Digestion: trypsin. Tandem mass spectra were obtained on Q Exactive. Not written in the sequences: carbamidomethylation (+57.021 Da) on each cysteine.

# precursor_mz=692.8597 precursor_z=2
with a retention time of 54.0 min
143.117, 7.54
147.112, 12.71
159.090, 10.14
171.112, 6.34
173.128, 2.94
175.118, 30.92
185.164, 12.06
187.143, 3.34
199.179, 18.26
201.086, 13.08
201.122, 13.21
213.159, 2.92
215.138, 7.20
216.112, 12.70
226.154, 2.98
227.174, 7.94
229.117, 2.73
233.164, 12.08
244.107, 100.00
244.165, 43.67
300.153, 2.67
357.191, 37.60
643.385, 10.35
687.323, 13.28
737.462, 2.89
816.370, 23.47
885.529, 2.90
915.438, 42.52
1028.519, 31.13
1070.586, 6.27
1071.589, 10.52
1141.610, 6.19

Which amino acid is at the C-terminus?
K, lysine.

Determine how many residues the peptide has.
Residue count: 12.

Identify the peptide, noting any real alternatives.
{"GWILVEAEQDPK": "confident, 99%"}

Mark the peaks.
  147.112 y1+
  244.165 y2+
  687.323 y6+
  816.370 y7+
  915.438 y8+
  1028.519 y9+
  1141.610 y10+
  244.107 b2+
  357.191 b3+
  226.154 y2-H2O+
  216.112 a2+
  185.164 internal LV-CO
  199.179 internal IL-CO
  201.086 internal EA
  201.122 internal VE-CO
  213.159 internal LV
  227.174 internal IL
  229.117 internal VE
  300.153 internal VEA
  159.090 imm. W